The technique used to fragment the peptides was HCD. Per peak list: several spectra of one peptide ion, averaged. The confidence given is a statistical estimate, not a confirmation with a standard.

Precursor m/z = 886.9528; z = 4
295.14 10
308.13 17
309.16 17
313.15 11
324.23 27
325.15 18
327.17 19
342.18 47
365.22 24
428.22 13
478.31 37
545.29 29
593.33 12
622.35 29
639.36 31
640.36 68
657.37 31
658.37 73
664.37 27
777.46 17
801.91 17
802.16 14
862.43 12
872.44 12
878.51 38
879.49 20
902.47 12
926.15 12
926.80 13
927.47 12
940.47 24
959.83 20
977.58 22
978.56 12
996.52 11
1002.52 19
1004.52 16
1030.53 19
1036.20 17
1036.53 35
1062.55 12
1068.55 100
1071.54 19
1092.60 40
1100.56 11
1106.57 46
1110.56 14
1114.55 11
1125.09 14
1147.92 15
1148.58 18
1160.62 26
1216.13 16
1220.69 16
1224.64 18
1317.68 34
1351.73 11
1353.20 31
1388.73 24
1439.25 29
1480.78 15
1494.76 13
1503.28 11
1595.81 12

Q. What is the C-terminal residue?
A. K, that is, lysine.

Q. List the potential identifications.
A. NINPTQTAAWQALQKHFDEMKDVTIADLFAK (confident)

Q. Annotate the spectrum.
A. 295.14 = internal NPT-H2O | 309.16 = internal PTQ-H2O | 313.15 = internal NPT | 325.15 = b_3-NH3 | 327.17 = internal PTQ | 342.18 = b_3 | 365.22 = y_3 | 428.22 = internal PTQT | 478.31 = y_4 | 593.33 = y_5 | 664.37 = y_6 | 777.46 = y_7 | 878.51 = y_8 | 902.47 = y_23+++ | 926.15 = y_24+++ | 940.47 = y_16++ | 959.83 = y_25+++ | 977.58 = y_9 | 1002.52 = y_26+++ | 1004.52 = y_17++ | 1036.20 = y_27+++ | 1036.53 = y_27+++ isotope | 1068.55 = y_18++ | 1092.60 = y_10 | 1106.57 = y_29+++ | 1125.09 = y_19++ | 1160.62 = y_20++ | 1216.13 = y_21-NH3++ | 1220.69 = y_11 | 1224.64 = y_21++ | 1317.68 = y_22++ | 1351.73 = y_12 | 1353.20 = y_23++ | 1388.73 = y_24++ | 1439.25 = y_25++ | 1480.78 = y_13 | 1494.76 = y_26-NH3++ | 1503.28 = y_26++ | 1595.81 = y_14

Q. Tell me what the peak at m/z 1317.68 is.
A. m/z 1317.68 is y_22++: the last 22 residues (WQALQKHFDEMKDVTIADLFAK), charge 2+.

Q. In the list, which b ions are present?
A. b3.